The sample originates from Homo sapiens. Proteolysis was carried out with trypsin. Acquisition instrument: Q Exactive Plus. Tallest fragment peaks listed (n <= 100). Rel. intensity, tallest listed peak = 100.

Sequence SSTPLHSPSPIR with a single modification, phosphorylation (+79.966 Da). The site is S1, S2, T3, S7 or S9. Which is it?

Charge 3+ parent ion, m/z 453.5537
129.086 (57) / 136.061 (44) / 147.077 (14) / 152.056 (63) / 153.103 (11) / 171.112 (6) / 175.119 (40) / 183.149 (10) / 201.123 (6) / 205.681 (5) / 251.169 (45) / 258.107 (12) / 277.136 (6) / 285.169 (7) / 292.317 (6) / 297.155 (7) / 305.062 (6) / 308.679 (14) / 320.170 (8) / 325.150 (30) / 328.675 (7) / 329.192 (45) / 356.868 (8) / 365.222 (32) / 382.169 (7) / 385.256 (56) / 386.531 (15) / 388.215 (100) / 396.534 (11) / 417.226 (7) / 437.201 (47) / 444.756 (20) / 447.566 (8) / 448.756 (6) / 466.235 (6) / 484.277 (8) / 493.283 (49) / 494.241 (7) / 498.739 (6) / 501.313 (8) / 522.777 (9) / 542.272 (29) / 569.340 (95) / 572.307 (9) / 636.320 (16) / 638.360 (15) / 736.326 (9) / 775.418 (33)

S7 is the site: SSTPLHS[Phospho]PSPIR. Supporting ion data: y5++ at 285.169 and y5 at 569.340. Fit: S7, not S9. The evidence from y7++ at 437.201, y9++ at 542.272 and y6 at 736.326 fits S7 and not T3. For y7++ at 437.201, y9++ at 542.272 and y6 at 736.326, S7 gives a match and placement on S2 gives none.

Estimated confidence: 98%
Peak annotations:
y7-H3PO4++	388.215
y5	569.340
y3	385.256
y9-H3PO4++	493.283
y7++	437.201
y1	175.119
y7-H3PO4	775.418
y9++	542.272
y8-H3PO4++	444.756
y11++	636.320
y6-H3PO4	638.360
a2	147.077
b3-H2O	258.107
y6	736.326
y5++	285.169
internal HS[Phospho]	305.062